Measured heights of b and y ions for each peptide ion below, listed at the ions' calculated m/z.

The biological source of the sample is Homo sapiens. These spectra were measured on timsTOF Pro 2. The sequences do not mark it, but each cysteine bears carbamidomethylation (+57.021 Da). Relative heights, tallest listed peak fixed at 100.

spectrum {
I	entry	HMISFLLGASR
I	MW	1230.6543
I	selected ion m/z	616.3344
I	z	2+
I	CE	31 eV
269.107 / 100 = b2
382.191 / 86 = b3
469.223 / 10 = b4
503.294 / 86 = y5
616.291 / 10 = b5
616.378 / 61 = y6
729.375 / 78 = b6
763.446 / 33 = y7
850.478 / 73 = y8
963.562 / 71 = y9
970.518 / 74 = b9
1094.603 / 65 = y10
}

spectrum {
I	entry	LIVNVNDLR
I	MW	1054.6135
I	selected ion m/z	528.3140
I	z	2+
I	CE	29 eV
288.203 / 86 = y2
616.341 / 70 = y5
730.384 / 100 = y6
829.453 / 78 = y7
942.537 / 56 = y8
}

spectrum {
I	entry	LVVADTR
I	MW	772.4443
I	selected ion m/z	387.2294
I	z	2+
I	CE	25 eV
276.167 / 48 = y2
391.194 / 35 = y3
462.231 / 38 = y4
561.299 / 100 = y5
660.367 / 45 = y6
}

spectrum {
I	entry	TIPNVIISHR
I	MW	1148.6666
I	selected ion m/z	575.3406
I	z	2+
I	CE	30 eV
312.192 / 7 = b3
399.210 / 80 = y3
426.235 / 56 = b4
512.294 / 42 = y4
625.378 / 90 = y5
724.446 / 41 = y6
838.489 / 66 = y7
838.503 / 55 = b8
935.542 / 100 = y8
}

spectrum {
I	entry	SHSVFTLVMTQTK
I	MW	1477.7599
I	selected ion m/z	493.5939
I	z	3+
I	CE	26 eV
376.219 / 35 = y3
477.267 / 65 = y4
558.267 / 100 = b5
608.307 / 83 = y5
659.315 / 57 = b6
707.376 / 76 = y6
772.399 / 65 = b7
}

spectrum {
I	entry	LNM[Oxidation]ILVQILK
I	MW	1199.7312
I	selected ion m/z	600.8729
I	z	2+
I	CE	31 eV
228.134 / 63 = b2
260.197 / 94 = y2
373.281 / 80 = y3
375.170 / 100 = b3
501.340 / 54 = y4
600.408 / 66 = y5
601.338 / 62 = b5
700.406 / 66 = b6
713.492 / 53 = y6
826.576 / 25 = y7
941.549 / 48 = b8
973.611 / 75 = y8
1087.654 / 40 = y9
}

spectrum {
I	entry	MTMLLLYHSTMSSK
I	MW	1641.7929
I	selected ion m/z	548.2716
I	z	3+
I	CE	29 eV
233.095 / 53 = b2
389.182 / 97 = y7^2
452.217 / 56 = y4
527.255 / 100 = y9^2
553.265 / 45 = y5
583.797 / 72 = y10^2
640.297 / 66 = y6
640.339 / 52 = y11^2
705.860 / 49 = y12^2
756.383 / 53 = y13^2
777.356 / 51 = y7
940.419 / 55 = y8
1053.503 / 41 = y9
1166.587 / 15 = y10
}

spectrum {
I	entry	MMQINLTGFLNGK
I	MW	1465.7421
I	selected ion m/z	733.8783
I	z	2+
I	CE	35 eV
263.088 / 32 = b2
318.177 / 26 = y3
391.147 / 72 = b3
504.231 / 45 = b4
578.330 / 4 = y5
618.274 / 38 = b5
635.351 / 33 = y6
731.358 / 20 = b6
736.399 / 100 = y7
849.483 / 27 = y8
963.526 / 61 = y9
1036.495 / 19 = b9
1076.610 / 51 = y10
1149.579 / 34 = b10
1204.668 / 32 = y11
1335.709 / 15 = y12
}

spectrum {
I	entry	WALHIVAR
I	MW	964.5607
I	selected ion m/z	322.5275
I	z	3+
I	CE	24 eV
246.156 / 37 = y2
298.187 / 59 = y5^2
345.224 / 100 = y3
458.309 / 63 = y4
595.367 / 53 = y5
708.452 / 43 = y6
}

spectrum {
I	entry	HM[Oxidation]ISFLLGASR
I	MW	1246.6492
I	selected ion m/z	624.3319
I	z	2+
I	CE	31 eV
285.102 / 100 = b2
390.210 / 72 = y4
616.378 / 49 = y6
632.286 / 64 = b5
763.446 / 37 = y7
850.478 / 73 = y8
858.454 / 81 = b7
963.562 / 75 = y9
1110.598 / 49 = y10
}

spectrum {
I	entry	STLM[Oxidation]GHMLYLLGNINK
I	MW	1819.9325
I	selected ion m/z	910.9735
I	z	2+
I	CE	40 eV
506.228 / 100 = b5
643.287 / 42 = b6
658.388 / 70 = y6
771.472 / 58 = y7
774.327 / 62 = b7
887.411 / 75 = b8
934.536 / 48 = y8
1178.660 / 72 = y10
1276.643 / 24 = b11
1315.719 / 73 = y11
1372.741 / 42 = y12
1560.791 / 43 = b14
}

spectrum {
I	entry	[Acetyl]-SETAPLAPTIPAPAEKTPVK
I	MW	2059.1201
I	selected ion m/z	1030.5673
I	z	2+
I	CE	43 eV
641.314 / 98 = b6
712.351 / 71 = b7
869.509 / 71 = y8
1037.599 / 100 = y10
1348.783 / 82 = y13
1629.957 / 8 = y16
}